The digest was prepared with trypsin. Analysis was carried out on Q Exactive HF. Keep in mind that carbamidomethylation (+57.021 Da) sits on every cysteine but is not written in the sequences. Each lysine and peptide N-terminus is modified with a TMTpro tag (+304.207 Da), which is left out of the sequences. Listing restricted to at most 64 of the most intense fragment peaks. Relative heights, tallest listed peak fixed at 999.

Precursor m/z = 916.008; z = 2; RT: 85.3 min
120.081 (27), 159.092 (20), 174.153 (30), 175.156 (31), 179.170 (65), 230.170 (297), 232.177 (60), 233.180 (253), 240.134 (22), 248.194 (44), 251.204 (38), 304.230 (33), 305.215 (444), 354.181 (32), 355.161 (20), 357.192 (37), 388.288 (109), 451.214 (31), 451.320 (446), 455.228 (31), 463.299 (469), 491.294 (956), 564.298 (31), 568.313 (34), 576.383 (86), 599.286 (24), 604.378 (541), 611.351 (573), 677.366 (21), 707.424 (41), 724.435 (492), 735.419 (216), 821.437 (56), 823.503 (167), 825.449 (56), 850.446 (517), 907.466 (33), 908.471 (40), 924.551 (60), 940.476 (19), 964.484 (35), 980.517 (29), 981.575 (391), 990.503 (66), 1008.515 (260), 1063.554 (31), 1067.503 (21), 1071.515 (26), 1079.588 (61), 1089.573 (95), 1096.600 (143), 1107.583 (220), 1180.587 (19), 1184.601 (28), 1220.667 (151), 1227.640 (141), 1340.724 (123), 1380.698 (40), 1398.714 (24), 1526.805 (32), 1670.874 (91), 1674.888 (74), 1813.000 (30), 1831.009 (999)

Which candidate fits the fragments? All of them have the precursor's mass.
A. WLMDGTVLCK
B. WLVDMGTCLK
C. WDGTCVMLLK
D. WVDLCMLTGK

Choice A, WLMDGTVLCK. The b and y ions that match come to 18 for A, 8 for B, 4 for C and 4 for D.

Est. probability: 99%
Labelled peaks: 159.092 (imm W) | 305.215 (cleaved tag) | 451.320 (y1) | 463.299 (a1) | 491.294 (b1) | 576.383 (a2) | 604.378 (b2) | 611.351 (y2) | 707.424 (a3) | 724.435 (y3) | 735.419 (b3) | 823.503 (y4) | 850.446 (b4) | 907.466 (b5) | 924.551 (y5) | 980.517 (a6) | 981.575 (y6) | 990.503 (b6-H2O) | 1008.515 (b6) | 1079.588 (a7) | 1089.573 (b7-H2O) | 1096.600 (y7) | 1107.583 (b7) | 1220.667 (b8) | 1227.640 (y8) | 1340.724 (y9) | 1380.698 (b9) | 1831.009 (parent)